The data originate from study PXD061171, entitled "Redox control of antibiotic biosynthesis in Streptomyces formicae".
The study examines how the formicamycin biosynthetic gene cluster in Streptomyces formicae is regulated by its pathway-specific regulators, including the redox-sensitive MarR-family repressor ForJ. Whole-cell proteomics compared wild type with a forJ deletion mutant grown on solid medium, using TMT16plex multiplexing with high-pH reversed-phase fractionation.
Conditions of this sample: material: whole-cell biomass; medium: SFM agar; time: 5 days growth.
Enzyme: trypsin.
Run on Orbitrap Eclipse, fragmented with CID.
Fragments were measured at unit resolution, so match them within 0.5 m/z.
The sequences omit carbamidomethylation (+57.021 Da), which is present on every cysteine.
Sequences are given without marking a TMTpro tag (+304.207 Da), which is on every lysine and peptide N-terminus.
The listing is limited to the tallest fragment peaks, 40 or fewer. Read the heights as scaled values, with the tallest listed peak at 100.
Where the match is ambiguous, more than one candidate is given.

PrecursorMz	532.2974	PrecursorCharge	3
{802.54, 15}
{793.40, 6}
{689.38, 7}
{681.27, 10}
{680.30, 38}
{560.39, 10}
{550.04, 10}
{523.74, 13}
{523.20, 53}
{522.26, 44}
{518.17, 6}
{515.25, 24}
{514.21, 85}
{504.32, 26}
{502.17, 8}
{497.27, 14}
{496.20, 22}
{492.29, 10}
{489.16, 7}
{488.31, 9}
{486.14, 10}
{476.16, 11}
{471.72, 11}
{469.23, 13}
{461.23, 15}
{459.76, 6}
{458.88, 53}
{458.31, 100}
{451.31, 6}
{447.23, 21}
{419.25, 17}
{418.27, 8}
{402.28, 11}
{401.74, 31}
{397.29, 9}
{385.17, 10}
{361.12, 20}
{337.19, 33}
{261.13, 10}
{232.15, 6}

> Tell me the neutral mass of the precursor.
1593.870 Da = 3 × (m/z − 1.00728).

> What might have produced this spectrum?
{"ALAELLFGDEGR": "almost certain, 99%"}

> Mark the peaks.
y2 (232.15) | y3 (361.12) | y7++ (397.29) | b5++ (401.74) | b6++ (458.31) | y4 (476.16) | y9++ (518.17) | b3 (560.39) | y6 (680.30) | y6 M+1 (681.27) | b4 (689.38) | y7 (793.40) | b5 (802.54)

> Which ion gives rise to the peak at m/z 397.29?
Ion y7++ is the peak at m/z 397.29: the last 7 residues (LFGDEGR), charge 2+.